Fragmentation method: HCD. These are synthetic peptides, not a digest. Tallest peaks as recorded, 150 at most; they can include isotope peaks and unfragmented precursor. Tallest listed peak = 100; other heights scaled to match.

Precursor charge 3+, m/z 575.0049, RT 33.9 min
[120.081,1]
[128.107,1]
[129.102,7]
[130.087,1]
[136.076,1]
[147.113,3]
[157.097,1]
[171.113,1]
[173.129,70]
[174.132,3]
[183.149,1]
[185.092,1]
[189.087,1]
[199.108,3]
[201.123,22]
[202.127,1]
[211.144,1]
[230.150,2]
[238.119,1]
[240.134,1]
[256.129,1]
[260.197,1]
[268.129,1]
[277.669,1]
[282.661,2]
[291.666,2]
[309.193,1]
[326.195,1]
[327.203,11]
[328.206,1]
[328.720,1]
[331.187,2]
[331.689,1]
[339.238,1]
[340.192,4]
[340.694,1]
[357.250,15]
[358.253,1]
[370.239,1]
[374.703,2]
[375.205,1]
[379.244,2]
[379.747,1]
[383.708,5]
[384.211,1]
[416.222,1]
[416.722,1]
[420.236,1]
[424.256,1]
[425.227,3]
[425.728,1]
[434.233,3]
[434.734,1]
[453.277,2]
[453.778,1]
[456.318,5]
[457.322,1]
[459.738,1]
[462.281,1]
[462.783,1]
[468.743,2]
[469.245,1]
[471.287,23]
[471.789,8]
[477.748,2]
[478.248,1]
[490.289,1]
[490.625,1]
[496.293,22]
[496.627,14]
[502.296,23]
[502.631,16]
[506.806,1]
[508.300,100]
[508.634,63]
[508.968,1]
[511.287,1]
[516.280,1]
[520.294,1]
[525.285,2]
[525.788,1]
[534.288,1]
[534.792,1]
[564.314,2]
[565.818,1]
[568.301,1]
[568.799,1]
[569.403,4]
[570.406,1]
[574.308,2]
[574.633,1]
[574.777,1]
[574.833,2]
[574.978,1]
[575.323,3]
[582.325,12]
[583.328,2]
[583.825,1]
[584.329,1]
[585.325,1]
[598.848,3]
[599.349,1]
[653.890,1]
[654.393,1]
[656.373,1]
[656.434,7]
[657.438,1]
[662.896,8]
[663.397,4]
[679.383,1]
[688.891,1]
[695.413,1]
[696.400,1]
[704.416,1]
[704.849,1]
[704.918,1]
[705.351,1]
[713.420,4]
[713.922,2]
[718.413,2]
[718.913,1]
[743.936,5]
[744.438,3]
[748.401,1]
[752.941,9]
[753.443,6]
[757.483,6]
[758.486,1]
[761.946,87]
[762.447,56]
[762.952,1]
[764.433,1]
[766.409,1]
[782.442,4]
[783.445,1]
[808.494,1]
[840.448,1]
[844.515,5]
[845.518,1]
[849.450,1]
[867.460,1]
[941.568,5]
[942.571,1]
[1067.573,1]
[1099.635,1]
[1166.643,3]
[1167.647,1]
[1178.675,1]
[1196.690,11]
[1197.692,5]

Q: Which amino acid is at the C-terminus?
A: K (lysine).

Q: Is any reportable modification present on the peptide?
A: None to report.

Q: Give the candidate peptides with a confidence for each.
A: SLPTKPSAPSTSIVPIK, probability 99%

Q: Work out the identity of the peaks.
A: 147.11 is y1+; 260.20 is y2+; 357.25 is y3+; 456.32 is y4+; 569.40 is y5+; 656.43 is y6+; 328.72 is y6++; 757.48 is y7+; 379.24 is y7++; 844.52 is y8+; 941.57 is y9+; 471.29 is y9++; 506.81 is y10++; 1099.64 is y11+; 1196.69 is y12+; 598.85 is y12++; 662.90 is y13++; 713.42 is y14++; 761.95 is y15++; 508.30 is y15+++; 201.12 is b2+; 782.44 is b8+; 1067.57 is b11+; 534.29 is b11++; 129.10 is y1-H2O+; 130.09 is y1-NH3+; 339.24 is y3-H2O+; 370.24 is y7-H2O++; 462.28 is y9-H2O++; 1178.68 is y12-H2O+; 653.89 is y13-H2O++; 704.42 is y14-H2O++; 752.94 is y15-H2O++; 764.43 is b8-H2O+; 525.29 is b11-H2O++; 173.13 is a2+; 157.10 is internal PS-CO; 171.11 is internal PT-CO; 183.15 is internal LP-CO; 185.09 is internal PS; 189.09 is internal ST; 199.11 is internal PT; 211.14 is internal LP; 230.15 is internal TK; 238.12 is internal PSA-H2O; 256.13 is internal PSA; 309.19 is internal PTK-H2O; 327.20 is internal PTK; 424.26 is internal PTKP; 511.29 is internal PTKPS; 582.33 is internal PTKPSA; 585.33 is internal PSTSIV; 174.13 is a2+ M+1; 202.13 is b2+ M+1; 328.21 is internal PTK M+1; 358.25 is y3+ M+1; 379.75 is y7++ M+1; 457.32 is y4+ M+1; 462.78 is y9-H2O++ M+1; 471.79 is y9++ M+1; 508.63 is y15+++ M+1; 508.97 is y15+++ M+2; 525.79 is b11-H2O++ M+1; 534.79 is b11++ M+1; 570.41 is y5+ M+1; 583.33 is internal PTKPSA M+1; 584.33 is internal PTKPSA M+2; 599.35 is y12++ M+1; 654.39 is y13-H2O++ M+1; 657.44 is y6+ M+1; 663.40 is y13++ M+1; 704.92 is y14-H2O++ M+1; 713.92 is y14++ M+1; 753.44 is y15-H2O++ M+1; 758.49 is y7+ M+1; 762.45 is y15++ M+1; 762.95 is y15++ M+2; 783.45 is b8+ M+1; 845.52 is y8+ M+1; 942.57 is y9+ M+1; 1197.69 is y12+ M+1